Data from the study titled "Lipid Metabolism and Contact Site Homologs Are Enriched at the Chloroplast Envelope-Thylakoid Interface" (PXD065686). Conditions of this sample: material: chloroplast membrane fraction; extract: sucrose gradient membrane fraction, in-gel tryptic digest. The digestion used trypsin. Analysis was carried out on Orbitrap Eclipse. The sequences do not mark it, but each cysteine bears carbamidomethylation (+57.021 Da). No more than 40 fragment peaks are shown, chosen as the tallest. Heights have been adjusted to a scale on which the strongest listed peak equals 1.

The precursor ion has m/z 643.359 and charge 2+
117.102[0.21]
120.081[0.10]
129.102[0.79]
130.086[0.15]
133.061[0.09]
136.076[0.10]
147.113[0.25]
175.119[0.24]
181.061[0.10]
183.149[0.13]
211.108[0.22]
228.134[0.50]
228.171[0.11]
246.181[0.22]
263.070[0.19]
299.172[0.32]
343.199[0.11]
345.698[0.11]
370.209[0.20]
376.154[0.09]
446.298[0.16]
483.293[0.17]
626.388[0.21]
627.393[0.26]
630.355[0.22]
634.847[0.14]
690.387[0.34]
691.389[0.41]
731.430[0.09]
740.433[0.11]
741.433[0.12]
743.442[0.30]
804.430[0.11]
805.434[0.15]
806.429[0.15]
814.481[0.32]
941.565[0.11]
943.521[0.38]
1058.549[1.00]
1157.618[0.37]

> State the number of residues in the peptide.
It contains 11 residues.

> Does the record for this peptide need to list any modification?
No, nothing to report.

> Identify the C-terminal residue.
R = arginine.

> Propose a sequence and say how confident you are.
KVDEAINIIDR (prob. 99%)

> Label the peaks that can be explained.
y9 1058.549; y8 943.521; y10 1157.618; y7 814.481; y6 743.442; y1 175.119; y5 630.355; prec-NH3++ 634.847; b3 343.199; b2 228.171
Apparently also in the isolation window: VQAAIM[Oxidation]DCSQNPM[Oxidation]SIVK, 3+, precursor 641.97. Ions: y1 147.113; b2 228.134; y2 246.181; b3 299.172; b4 370.209; y4 446.298; b5 483.293; y6 690.387; y7 804.430